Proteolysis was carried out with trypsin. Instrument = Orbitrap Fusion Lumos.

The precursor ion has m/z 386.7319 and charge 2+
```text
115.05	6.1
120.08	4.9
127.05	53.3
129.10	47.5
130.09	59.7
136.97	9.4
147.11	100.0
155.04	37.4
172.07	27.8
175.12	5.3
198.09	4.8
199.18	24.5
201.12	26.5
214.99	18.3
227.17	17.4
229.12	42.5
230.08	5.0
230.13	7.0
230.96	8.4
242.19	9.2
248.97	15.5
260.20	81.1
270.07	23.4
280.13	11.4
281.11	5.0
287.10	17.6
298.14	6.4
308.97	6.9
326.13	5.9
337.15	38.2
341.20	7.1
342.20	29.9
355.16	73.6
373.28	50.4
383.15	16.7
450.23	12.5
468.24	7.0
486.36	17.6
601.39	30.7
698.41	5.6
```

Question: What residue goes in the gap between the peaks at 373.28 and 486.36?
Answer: The difference is 113.08, which corresponds to leucine or isoleucine (L/I), residue mass 113.08.

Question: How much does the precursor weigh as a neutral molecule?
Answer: In daltons, 771.449, from (m/z − 1.00728) × 2.

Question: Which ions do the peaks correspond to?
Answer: y1+ = 147.11; y2+ = 260.20; y1-NH3+ = 130.09; y3+ = 373.28; y1-H2O+ = 129.10; int DL = 229.12; b2-NH3+ = 155.04; y5+ = 601.39; int DLL = 342.20; b2+ = 172.07; int DL-CO = 201.12; int LL-CO = 199.18; b3-NH3+ = 270.07; b3+ = 287.10; y4+ = 486.36; int LL = 227.17; b4-NH3+ = 383.15; y2-H2O+ = 242.19; y6-NH3+ = 698.41; int ND = 230.08

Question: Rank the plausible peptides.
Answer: GNDLLLK
Confidence: confident
Other contenders: nothing close

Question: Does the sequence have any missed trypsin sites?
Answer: Zero.